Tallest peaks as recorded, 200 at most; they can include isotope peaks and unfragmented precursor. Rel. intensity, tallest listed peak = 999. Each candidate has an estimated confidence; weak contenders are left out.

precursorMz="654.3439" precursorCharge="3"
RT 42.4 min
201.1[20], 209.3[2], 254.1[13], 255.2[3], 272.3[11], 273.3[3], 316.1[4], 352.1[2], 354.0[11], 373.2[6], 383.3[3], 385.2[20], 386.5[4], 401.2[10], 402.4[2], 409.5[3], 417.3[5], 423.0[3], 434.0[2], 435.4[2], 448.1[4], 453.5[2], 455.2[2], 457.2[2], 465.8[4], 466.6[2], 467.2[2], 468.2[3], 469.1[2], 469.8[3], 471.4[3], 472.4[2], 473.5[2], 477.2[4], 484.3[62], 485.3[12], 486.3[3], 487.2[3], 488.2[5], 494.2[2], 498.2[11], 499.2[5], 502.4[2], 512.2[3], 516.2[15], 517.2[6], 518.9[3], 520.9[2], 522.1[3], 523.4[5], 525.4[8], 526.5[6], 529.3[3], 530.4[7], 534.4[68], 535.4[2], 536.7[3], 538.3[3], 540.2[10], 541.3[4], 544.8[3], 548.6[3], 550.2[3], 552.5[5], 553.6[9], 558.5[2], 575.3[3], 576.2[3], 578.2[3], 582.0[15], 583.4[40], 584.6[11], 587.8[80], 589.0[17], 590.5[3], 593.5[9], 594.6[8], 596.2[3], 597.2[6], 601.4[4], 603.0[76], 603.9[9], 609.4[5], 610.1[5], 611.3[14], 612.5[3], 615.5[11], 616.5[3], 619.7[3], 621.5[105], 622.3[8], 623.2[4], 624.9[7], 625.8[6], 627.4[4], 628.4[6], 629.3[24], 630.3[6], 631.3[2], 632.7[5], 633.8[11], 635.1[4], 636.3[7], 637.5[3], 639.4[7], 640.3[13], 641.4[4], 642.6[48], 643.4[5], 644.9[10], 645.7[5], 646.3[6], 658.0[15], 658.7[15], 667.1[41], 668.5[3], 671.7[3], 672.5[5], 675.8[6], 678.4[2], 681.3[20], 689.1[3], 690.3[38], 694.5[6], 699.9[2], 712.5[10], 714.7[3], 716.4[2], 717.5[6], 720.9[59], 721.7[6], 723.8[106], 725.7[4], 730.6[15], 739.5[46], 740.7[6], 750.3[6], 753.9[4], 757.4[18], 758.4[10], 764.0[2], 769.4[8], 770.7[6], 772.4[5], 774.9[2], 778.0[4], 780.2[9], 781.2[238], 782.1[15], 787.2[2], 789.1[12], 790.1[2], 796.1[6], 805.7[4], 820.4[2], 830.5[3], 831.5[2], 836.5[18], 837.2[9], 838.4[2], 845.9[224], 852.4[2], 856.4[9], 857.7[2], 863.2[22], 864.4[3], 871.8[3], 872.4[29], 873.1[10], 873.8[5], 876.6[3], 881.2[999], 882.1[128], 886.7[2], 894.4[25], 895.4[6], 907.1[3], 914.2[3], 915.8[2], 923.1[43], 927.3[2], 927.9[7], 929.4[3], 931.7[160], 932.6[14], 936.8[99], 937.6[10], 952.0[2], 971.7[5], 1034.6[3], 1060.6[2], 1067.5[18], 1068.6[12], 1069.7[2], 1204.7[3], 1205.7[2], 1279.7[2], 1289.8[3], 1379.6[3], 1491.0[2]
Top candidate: VTAEDIQHPNSGEVVIPR (almost certain)
Modifications: none | Precursor error: +4.3 ppm | Matched intensity: 54% | Cleavages seen: 9 of 17 | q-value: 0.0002 | Source protein: DNA-directed RNA polymerase subunit beta' (rpoC, A0A1E7YXM4) | Species: Acidithiobacillus caldus | Measured neutral mass: 1960.010 Da | Stretches of unproven order: A3-E4, P9-E13, V15-R18
Fragment assignments:
* 484.3 = y4
* 485.3 = y4 M+1
* 534.4 = y10²⁺
* 583.4 = y5
* 587.8 = b11-H2O²⁺ or y16³⁺
* 603.0 = y11²⁺
* 621.5 = y17³⁺
* 629.3 = b6
* 630.3 = b6 M+1
* 667.1 = y12²⁺
* 723.8 = y13²⁺
* 781.2 = y14²⁺
* 881.2 = y16²⁺
* 894.4 = b8
* 895.4 = b8 M+1
* 931.7 = y17²⁺

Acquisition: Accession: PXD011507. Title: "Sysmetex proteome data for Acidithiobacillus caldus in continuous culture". Sample from Acidithiobacillus caldus. Sample details: strain: DSM 8584; genome: GCF_000175575.2; setting: axenic continuous culture, 38 °C; medium: Mackintosh basal salt medium with 5 mM potassium tetrathionate, pH 2.0. Proteins were proteolysed with trypsin. The spectra come from LTQ Orbitrap Elite, and fragmentation was by CID. The fragment scans are low resolution (about ±0.5 m/z).